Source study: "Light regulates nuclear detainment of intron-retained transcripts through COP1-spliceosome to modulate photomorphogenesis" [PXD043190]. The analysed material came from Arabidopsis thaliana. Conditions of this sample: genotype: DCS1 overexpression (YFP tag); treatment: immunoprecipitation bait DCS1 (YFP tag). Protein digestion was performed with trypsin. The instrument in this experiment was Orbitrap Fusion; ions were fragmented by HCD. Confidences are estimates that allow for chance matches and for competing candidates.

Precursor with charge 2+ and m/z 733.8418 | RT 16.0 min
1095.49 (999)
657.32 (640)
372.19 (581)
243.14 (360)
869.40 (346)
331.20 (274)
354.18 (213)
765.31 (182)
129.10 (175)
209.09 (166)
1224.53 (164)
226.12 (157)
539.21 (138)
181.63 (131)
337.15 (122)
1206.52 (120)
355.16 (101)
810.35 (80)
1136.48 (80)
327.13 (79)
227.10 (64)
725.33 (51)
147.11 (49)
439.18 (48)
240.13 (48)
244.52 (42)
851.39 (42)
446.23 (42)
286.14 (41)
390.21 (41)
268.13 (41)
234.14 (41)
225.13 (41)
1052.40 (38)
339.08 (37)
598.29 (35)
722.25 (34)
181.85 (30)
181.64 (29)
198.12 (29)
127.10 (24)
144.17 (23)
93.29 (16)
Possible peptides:
#1 NKEPEPDPNDPSK (firm, 99%)
Mods: none | Formula: C61H95N17O25 | Calculated mass: 1465.6685 Da | Mass error: +0.4 ppm | Intensity explained: 85% | Neutral mass: 1465.669 Da | Peptide ends: one end was not made by the enzyme | Order taken from the database: N1-K2, P4-E5, P6-D7, P8-N9
Fragment assignments: 129.10 y1-H2O, 147.11 y1, 209.09 int. EP-H2O, 225.13 b2-H2O, 226.12 b2-NH3, 227.10 int. EP, 234.14 y2, 243.14 b2, 327.13 int. DPN, 331.20 y3, 354.18 b3-H2O, 355.16 b3-NH3, 372.19 b3, 439.18 int. PEPD, 446.23 y4, 539.21 int. PDPND, 598.29 b5, 657.32 y6, 725.33 p-NH3++, 810.35 b7, 851.39 y8-H2O, 869.40 y8, 1095.49 y10, 1136.48 b10, 1206.52 y11-H2O, 1224.53 y11